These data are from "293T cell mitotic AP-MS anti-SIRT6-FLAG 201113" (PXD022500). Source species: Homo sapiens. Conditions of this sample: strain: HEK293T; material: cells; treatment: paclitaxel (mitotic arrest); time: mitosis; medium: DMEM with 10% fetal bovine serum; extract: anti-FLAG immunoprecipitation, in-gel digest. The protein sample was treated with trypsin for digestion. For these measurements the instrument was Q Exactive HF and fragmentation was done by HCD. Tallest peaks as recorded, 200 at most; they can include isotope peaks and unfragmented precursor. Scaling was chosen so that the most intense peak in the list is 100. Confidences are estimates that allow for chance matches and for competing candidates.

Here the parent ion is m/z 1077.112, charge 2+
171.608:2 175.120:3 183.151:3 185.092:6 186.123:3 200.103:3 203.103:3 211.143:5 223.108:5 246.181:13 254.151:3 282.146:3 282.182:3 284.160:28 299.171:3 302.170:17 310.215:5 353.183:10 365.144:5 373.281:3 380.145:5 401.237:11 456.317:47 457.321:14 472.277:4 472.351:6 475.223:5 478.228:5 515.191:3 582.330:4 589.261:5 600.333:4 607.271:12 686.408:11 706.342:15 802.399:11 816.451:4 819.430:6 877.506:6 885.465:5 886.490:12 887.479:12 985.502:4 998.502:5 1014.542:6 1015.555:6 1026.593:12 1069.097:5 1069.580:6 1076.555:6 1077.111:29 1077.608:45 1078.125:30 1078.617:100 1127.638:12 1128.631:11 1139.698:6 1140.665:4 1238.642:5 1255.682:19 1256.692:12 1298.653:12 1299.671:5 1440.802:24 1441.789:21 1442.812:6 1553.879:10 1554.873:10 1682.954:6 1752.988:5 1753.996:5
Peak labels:
246.181 y2+
456.317 y4+
686.408 y6+
886.490 y8+
1014.542 y9+
1127.638 y10+
1255.682 y11+
1440.802 y12+
1553.879 y13+
1752.988 y15+
203.103 b2+
302.170 b3+
401.237 b4+
472.277 b5+
600.333 b6+
1026.593 b9+
1238.642 y11-NH3+
185.092 b2-H2O+
284.160 b3-H2O+
582.330 b6-H2O+
1077.111 parent++
183.151 internal PI-CO
200.103 internal AQ
211.143 internal PI
299.171 internal VAQ
310.215 internal PIV
457.321 y4+ 13C
1015.555 y9+ 13C
1077.608 parent++ 13C
1256.692 y11+ 13C
1554.873 y13+ 13C
1753.996 y15+ 13C
Peptide: TTVVAQLK(+57.02)QLQAETEPIVK
Posterior probability: 0.90
Mods: carbamidomethylation on K8
Formula: C95H165N25O31
Theoretical neutral mass: 2152.2103 Da
From protein: Eukaryotic translation initiation factor 3 subunit E (EIF3E, P60228)
Location: 75-93
Residues the ladder does not order: A12-E13, T14-E15, P16-I17, V18-K19